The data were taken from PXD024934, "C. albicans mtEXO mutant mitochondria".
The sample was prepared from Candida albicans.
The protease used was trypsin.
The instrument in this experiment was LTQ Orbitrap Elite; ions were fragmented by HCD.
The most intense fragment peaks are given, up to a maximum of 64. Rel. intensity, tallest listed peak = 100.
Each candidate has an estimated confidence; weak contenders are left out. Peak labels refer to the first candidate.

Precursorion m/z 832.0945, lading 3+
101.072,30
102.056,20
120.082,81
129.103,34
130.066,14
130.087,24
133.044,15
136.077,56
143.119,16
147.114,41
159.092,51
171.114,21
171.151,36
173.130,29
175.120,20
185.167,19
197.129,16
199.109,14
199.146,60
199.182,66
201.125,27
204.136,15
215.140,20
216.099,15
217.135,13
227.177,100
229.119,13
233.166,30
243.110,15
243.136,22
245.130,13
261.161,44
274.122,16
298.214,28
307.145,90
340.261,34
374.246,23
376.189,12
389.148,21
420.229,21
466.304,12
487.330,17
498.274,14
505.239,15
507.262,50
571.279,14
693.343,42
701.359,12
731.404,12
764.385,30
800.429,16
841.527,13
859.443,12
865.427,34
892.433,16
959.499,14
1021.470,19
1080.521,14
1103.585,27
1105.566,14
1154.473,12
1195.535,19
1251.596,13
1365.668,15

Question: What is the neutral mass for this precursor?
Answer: That works out to 2493.262 Da: (m/z − 1.00728) × 3.

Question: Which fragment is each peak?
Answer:
101.072: imm(Q)
102.056: imm(E)
120.082: imm(F)
129.103: y1-H2O
130.087: y1-NH3
133.044: imm(C(cam))
143.119: internal GL-CO
147.114: y1
159.092: imm(W)
171.114: internal GL
173.130: internal SI-CO
199.109: internal PT
199.182: a2
201.125: internal SI
216.099: internal SQ
227.177: b2
229.119: internal LD
233.166: internal LF-CO
245.130: y4-H2O²⁺
261.161: internal LF
274.122: internal WS
307.145: y2
340.261: b3
374.246: internal LLF
376.189: internal FLD
420.229: y3
487.330: b4
507.262: y4
571.279: internal PTSGLD
693.343: y5
764.385: y6
865.427: y7
1080.521: y9

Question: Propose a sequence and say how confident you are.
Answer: LLLFLDEPTSGLDSQTAWSIC[+57.0215]K, probability 0.99

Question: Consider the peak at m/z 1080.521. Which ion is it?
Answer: The peak at m/z 1080.521 is the ion y9, which here means the last 9 residues (SQTAWSICK), charge 1+.

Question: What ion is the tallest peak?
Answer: The ion observed at m/z 227.177 is b2. It represents the first 2 residues (LL), charge 1+.

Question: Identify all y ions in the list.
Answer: y1, y2, y3, y4, y5, y6, y7 and y9.

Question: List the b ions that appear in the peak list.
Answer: b2, b3 and b4.